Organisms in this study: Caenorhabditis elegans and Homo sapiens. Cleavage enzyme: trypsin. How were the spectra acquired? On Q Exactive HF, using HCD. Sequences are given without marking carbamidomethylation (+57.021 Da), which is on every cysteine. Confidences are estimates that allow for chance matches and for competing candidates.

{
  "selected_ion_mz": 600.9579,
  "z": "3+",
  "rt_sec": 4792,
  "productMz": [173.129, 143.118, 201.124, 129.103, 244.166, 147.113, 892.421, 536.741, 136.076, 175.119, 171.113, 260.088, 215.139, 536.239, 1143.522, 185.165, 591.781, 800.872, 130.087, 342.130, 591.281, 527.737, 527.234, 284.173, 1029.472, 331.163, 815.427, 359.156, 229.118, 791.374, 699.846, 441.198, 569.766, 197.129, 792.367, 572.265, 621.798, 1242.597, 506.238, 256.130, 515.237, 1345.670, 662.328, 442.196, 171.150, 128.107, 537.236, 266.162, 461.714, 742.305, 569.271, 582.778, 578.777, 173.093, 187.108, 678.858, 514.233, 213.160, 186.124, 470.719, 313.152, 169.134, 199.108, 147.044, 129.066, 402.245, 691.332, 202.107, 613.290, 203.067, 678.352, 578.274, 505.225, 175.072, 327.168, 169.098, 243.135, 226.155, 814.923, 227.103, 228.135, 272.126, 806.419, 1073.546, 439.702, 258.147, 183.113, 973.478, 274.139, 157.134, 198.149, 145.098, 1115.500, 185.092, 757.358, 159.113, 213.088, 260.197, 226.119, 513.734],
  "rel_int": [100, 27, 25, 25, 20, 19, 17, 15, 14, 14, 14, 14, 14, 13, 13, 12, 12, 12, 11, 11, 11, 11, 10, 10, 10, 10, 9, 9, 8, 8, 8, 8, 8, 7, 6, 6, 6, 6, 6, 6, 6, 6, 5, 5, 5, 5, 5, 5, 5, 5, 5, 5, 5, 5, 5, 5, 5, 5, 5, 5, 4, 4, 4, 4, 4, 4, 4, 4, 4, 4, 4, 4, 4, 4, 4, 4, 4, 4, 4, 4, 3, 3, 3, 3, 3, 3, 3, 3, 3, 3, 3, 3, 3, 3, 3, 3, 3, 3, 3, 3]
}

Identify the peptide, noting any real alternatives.
SISDGVVNHTEMENLR
Reliability: firm, 99%

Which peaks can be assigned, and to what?
ion	m/z
y1 +R	175.119
y3 +NL	402.245
y5 +ME	662.328
y6 +E	791.374
y7 +T	892.421
y8 +H	1029.472
y8^2+	515.237
y9 +N	1143.522
y9^2+	572.265
y10 +V	1242.597
y10^2+	621.798
y12^2+ +GV	699.846
y13^2+ +D	757.358
y14^2+ +S	800.872
b2 +SI	201.124
y8-18^2+	506.238
y10-17^2+	613.290
y12-17^2+	691.332
y14-17^2+	792.367
b2-18	183.113
b5-18	442.196
a2	173.129
int SDG	260.088
int DGV	272.126
int SDGV	359.156